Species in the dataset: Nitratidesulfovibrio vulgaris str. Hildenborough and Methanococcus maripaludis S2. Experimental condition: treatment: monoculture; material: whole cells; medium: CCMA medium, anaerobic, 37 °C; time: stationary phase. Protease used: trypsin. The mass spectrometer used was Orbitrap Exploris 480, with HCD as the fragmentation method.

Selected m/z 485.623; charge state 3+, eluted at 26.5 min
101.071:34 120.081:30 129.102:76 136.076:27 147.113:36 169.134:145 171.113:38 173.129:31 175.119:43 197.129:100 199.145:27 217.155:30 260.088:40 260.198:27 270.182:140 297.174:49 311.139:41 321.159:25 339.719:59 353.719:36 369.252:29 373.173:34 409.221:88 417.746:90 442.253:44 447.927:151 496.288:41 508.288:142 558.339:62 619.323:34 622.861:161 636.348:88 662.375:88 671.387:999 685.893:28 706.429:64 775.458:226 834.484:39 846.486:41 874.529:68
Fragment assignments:
175.12,y_1 +R
409.22,y_3 +AY
508.29,y_4 +V
636.35,y_5 +Q
846.49,y_7 +PL
558.34,y_9²⁺ +RL
622.86,y_10²⁺ +E
671.39,y_11²⁺ +P
447.93,y_11³⁺
496.29,b_4
706.43,b_6 +LP
353.72,b_6²⁺
321.16,y_2-NH3
619.32,y_5-NH3
662.38,y_11-H2O²⁺
171.11,int. VA
101.07,Q immonium
136.08,Y immonium
Candidate: IPERLPLQVAYR
ID confidence: 99%
Mods: none; Share of listed intensity explained: 61%; Bonds covered: 10 of 11; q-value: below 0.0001; Source protein: Lysine--tRNA ligase (lysS, P0CW67); Species: Methanococcus maripaludis